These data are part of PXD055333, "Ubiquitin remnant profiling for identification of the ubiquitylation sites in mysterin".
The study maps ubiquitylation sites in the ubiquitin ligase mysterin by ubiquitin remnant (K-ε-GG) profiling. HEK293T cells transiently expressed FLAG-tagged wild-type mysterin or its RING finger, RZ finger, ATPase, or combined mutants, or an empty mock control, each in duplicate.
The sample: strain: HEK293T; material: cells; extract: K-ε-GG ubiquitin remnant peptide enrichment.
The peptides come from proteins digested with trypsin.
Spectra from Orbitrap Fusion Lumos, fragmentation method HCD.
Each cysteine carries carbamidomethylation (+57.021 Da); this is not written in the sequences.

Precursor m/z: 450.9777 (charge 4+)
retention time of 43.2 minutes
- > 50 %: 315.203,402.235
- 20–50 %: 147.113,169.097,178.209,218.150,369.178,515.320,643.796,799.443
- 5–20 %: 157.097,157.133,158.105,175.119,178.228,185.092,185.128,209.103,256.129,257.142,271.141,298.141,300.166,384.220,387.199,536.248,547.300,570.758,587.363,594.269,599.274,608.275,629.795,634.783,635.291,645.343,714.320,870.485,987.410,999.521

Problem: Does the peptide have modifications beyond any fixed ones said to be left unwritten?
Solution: Yes. Present: a diglycine remnant of ubiquitin on K2.

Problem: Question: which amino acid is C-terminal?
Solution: Lysine (K)

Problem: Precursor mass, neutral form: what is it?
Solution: A neutral mass of 1799.882 Da follows from (m/z − 1.00728) × 4.

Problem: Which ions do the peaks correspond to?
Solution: 147.11 y1+ +K; 218.15 y2+ +A; 315.20 y3+ +P; 158.11 y3++; 402.24 y4+ +S; 515.32 y5+ +L; 300.17 b2+ +GK(+114.04); 387.20 b3+ +S; 599.27 b5+ +DP; 536.25 b9++; 608.28 b11++ +SG; 643.80 b12++ +A; 384.22 y4-H2O+; 570.76 b10-H2O++; 634.78 b12-H2O++; 157.10 SP-CO internal; 157.13 AL-CO internal; 169.10 PA internal; 185.09 SP internal; 185.13 AL internal; 209.10 HA internal; 256.13 SPA internal

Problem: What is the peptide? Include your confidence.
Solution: GK(+114.04)SDPYHATSGALSPAK
Conf.: very high, 99%

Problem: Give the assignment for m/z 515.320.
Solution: The signal at m/z 515.320 corresponds to y5+, namely the last 5 residues (LSPAK), charge 1+.

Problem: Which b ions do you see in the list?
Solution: b2, b3, b5, b9, b11 and b12.